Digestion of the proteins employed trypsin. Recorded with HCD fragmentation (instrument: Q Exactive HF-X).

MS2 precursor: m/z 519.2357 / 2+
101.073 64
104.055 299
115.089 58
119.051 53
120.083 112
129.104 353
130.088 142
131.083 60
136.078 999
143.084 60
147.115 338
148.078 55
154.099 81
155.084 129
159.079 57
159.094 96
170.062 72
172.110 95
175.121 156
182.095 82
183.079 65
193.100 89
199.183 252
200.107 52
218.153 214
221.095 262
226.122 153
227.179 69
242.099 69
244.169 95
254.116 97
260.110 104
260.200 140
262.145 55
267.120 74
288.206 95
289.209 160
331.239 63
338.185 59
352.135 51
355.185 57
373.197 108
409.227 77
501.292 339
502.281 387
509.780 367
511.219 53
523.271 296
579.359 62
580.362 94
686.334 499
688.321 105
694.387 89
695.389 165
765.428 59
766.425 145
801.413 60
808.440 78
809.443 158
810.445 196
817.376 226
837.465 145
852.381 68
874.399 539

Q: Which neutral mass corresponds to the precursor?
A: 1036.457 Da = 2 × (m/z − 1.00728).

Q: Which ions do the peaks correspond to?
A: 175.12 is y1 +R, 338.19 is y2 +Y, 409.23 is y3 +A, 523.27 is y4 +N, 686.33 is y5 +Y, 817.38 is y6 +M, 874.40 is y7 +G, 221.10 is b2 +YG, 352.14 is b3 +M, 193.10 is a2, 104.06 is immonium M, 136.08 is immonium Y

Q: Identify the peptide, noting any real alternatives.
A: YGMYNAYR (confidence 0.99)

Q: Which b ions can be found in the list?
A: b2 and b3.

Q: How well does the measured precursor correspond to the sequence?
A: The error is +12.7 ppm relative to the theoretical m/z of 519.2291.

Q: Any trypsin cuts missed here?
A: Zero missed sites.

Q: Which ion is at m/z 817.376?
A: Identity of m/z 817.376: y6 - the last 6 residues (MYNAYR), charge 1+.